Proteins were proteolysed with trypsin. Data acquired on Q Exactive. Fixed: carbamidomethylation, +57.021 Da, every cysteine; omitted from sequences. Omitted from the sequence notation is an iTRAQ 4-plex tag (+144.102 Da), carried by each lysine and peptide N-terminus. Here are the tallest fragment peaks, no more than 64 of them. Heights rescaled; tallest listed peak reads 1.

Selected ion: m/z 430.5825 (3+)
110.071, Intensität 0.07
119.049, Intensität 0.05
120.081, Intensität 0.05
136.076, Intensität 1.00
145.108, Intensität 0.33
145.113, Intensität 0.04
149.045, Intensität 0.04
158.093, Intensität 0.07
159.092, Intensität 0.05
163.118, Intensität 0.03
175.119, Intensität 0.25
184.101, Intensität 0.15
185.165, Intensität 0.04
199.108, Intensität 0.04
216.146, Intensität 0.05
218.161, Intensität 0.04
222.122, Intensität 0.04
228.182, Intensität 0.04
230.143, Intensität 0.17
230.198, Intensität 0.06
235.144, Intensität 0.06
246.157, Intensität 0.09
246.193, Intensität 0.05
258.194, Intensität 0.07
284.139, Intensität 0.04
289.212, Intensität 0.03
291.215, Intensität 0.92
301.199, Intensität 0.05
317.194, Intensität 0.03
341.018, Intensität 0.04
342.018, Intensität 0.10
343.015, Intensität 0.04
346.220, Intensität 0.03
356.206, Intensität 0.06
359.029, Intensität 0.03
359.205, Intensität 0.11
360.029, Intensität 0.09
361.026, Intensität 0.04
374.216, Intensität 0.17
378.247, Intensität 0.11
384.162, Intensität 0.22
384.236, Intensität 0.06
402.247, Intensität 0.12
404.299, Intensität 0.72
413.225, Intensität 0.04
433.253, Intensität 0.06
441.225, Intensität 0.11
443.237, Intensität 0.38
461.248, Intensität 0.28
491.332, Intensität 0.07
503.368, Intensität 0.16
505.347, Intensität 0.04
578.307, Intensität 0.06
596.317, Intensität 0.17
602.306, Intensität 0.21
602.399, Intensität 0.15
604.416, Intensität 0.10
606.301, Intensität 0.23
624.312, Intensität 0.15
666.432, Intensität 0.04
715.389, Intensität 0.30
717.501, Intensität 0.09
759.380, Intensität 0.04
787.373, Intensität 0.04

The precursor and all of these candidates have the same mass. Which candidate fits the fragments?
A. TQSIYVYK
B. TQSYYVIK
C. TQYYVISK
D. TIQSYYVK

Option B: TQSYYVIK.

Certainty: very strong
Assignments:
ion	m/z
Imm-Y	136.08
intact tag	145.11
a1	218.16
b1	246.16
y1	291.22
a2	346.22
b2-H2O	356.21
b2	374.22
y2	404.30
a3	433.25
b3-H2O	443.24
b3	461.25
y3	503.37
a4	596.32
b4-H2O	606.30
b4	624.31
y4	666.43
a5	759.38
b5	787.37